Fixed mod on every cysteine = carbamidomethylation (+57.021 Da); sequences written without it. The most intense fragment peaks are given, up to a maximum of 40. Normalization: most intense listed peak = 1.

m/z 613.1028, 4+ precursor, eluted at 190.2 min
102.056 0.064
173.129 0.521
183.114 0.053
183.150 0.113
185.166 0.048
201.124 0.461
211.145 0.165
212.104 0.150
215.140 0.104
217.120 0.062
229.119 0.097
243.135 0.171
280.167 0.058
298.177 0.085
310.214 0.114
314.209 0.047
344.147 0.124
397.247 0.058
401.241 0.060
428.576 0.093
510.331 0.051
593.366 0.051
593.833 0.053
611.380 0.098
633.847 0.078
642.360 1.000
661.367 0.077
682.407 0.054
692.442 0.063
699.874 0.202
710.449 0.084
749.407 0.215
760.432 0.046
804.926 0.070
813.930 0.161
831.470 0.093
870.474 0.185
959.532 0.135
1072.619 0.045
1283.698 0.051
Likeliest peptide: SLLSPLVLEVDPNIQAVRTQEK - very high, 99%
Calculated monoisotopic mass: 2448.3588 Da
Matched intensity: 95%
Cleavages seen: 15 of 21
From protein: Keratin, type II cytoskeletal 8 (KRT8, P05787)
Location: 71-92
Measured neutral mass: 2448.382 Da
Order taken from the database: S1-L2, P5-L6, R18-K22
What each peak is:
102.056 0.064 "immonium E"
173.129 0.521 "a2"
183.114 0.053 "b2-H2O"
183.150 0.113 "internal PL-CO"
185.166 0.048 "unknown"
201.124 0.461 "b2"
211.145 0.165 "internal PL"
212.104 0.150 "internal PN"
215.140 0.104 "internal LE-CO"
217.120 0.062 "unknown"
229.119 0.097 "internal EV"
243.135 0.171 "internal LE"
280.167 0.058 "internal LSP-H2O"
298.177 0.085 "internal LSP"
310.214 0.114 "internal PLV"
314.209 0.047 "b3"
344.147 0.124 "internal EVD"
397.247 0.058 "internal SPLV"
401.241 0.060 "b4"
428.576 0.093 "y11+++"
510.331 0.051 "unknown"
593.366 0.051 "b6-H2O"
593.833 0.053 "y10++"
611.380 0.098 "b6"
633.847 0.078 "y11-NH3++"
642.360 1.000 "y11++"
661.367 0.077 "y5"
682.407 0.054 "unknown"
692.442 0.063 "b7-H2O"
699.874 0.202 "y12++"
710.449 0.084 "b7"
749.407 0.215 "y13++"
760.432 0.046 "y6"
804.926 0.070 "y14-H2O++"
813.930 0.161 "y14++"
831.470 0.093 "y7"
870.474 0.185 "y15++"
959.532 0.135 "y8"
1072.619 0.045 "y9"
1283.698 0.051 "unknown"

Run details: The material is from Homo sapiens. Recorded for this sample: method: Q Exactive, LC-MS/MS. The method of fragmentation was HCD.